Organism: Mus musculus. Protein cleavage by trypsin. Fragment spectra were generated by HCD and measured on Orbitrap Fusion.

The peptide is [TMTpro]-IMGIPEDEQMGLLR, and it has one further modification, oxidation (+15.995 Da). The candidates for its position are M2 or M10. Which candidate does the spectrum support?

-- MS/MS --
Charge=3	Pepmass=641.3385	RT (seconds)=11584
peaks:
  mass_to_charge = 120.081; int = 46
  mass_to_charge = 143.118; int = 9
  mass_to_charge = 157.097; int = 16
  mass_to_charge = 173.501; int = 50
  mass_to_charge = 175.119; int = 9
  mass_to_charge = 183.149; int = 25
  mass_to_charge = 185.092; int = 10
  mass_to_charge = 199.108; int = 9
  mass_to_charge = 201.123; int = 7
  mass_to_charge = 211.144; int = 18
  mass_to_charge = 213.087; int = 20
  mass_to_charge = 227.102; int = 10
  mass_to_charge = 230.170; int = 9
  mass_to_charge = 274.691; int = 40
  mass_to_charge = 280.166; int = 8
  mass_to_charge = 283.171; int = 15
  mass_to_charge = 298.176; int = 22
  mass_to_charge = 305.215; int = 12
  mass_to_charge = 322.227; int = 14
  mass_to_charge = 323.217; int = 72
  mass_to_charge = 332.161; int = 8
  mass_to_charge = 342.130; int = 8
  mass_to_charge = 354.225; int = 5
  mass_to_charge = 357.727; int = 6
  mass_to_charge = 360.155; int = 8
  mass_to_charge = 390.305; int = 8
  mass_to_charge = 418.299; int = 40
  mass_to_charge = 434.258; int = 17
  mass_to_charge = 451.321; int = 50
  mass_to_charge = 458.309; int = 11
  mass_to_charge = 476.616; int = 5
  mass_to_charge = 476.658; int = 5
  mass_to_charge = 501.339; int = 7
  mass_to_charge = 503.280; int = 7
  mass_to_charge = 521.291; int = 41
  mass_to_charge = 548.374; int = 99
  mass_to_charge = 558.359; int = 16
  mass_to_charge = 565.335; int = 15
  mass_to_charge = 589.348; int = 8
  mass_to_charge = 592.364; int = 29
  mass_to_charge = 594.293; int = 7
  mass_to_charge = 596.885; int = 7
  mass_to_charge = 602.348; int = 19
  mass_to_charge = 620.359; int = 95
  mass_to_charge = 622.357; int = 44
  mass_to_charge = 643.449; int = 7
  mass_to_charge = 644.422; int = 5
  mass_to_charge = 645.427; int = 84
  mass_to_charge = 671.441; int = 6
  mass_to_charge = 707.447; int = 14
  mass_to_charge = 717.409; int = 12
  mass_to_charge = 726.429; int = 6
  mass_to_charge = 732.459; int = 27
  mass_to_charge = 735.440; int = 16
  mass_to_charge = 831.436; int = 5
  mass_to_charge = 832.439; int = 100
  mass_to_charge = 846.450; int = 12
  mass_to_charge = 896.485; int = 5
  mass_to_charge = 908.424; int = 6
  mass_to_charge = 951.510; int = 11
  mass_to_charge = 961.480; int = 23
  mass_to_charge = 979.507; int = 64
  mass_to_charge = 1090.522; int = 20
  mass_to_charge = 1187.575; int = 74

A modification at M2 accounts for b3 at 622.357, y8 at 961.480 and y10 at 1187.575, whereas one at M10 does not. The site is M2, that is, [TMTpro]-IM[Oxidation]GIPEDEQMGLLR.

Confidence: 99%
Peaks accounted for: 175.119 [y1], 305.215 [cleaved tag], 342.130 [int PED], 390.305 [a1], 418.299 [b1], 458.309 [y4], 501.339 [b2-CH4SO], 558.359 [b3-CH4SO], 565.335 [b2], 589.348 [y5], 594.293 [y10++], 622.357 [b3], 671.441 [b4-CH4SO], 707.447 [a4], 717.409 [y6], 735.440 [b4], 846.450 [y7], 961.480 [y8], 1090.522 [y9], 1187.575 [y10]
Probably co-isolated: [TMTpro]-ESVPDFPLSPPK[TMTpro], 3+, precursor 641.04. Ions: 451.321 [y1], 521.291 [b2], 548.374 [y2], 620.359 [b3], 645.427 [y3], 732.459 [y4], 832.439 [b5], 979.507 [b6]